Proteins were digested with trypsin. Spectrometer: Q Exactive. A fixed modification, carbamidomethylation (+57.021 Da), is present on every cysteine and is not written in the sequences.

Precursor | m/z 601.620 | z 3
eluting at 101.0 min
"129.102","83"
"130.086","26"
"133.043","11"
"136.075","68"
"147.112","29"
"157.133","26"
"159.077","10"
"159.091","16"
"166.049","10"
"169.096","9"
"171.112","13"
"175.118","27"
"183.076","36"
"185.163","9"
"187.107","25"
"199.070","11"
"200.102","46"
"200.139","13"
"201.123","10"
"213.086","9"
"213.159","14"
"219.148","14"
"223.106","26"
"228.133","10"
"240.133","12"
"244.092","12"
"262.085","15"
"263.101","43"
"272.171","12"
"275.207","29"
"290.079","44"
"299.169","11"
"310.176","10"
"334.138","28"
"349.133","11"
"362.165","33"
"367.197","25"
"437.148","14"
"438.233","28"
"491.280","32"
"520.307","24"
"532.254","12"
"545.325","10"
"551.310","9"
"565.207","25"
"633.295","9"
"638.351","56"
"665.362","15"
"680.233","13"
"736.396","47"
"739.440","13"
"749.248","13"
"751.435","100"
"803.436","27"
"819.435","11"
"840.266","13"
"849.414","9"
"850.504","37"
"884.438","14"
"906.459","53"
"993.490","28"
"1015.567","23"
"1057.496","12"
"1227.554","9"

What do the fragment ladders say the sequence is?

The precursor has m/z 601.620 and charge 3+, which gives a neutral mass of 1801.838 Da.

Beginning at water plus a proton (19.018), read the y ions from the C-terminus:
y1 147.112: +128.094 = K
y2 275.207: +128.095 = K
y4 491.280: +216.073 = possibly D + T, or E + S (order not shown)
y5 638.351: +147.071 = F
y6 751.435: +113.084 = L/I
y7 850.504: +99.069 = V
Difference between MH+ and the last y ion: 952.34 = a gap that this step does not resolve

Stepping through the b ions from the N-terminus, beginning from a proton (1.007):
b2 290.079: +289.072 = possibly C(+57.02) + E (order not shown)
b3 437.148: +147.069 = F
b4 565.207: +128.059 = Q
b5 680.233: +115.026 = D
b6 840.266: +160.033 = C(+57.02)

From b 840.266, y 850.504 and the neutral mass: 113.08 = L/I

So far the sequence reads {289.072}FQDCLVLF{216.073}KK, with masses in place of the unread parts. L stands for leucine or isoleucine, which have the same mass.

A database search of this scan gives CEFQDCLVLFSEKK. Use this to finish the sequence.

The gap of 289.072 is C[+57.0215]E, calculated 289.073.
The gap of 216.073 is SE, calculated 216.075.
Its calculated mass is 1801.838 Da, and the precursor gives 1801.838.

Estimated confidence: 99%
Ions assigned: 129.10 [y1-H2O] | 130.09 [y1-NH3] | 133.04 [a1] | 147.11 [y1] | 262.09 [a2] | 275.21 [y2] | 290.08 [b2] | 437.15 [b3] | 491.28 [y4] | 565.21 [b4] | 638.35 [y5] | 680.23 [b5] | 751.44 [y6] | 840.27 [b6] | 850.50 [y7]
Probably co-isolated: AQVFDALSSM[+15.9949]ANIAGYK, 3+, precursor 601.29. Ions: 200.10 [b2] | 299.17 [b3] | 310.18 [y2] | 367.20 [y3] | 438.23 [y4] | 665.36 [y6] | 736.40 [y7] | 1057.50 [y10]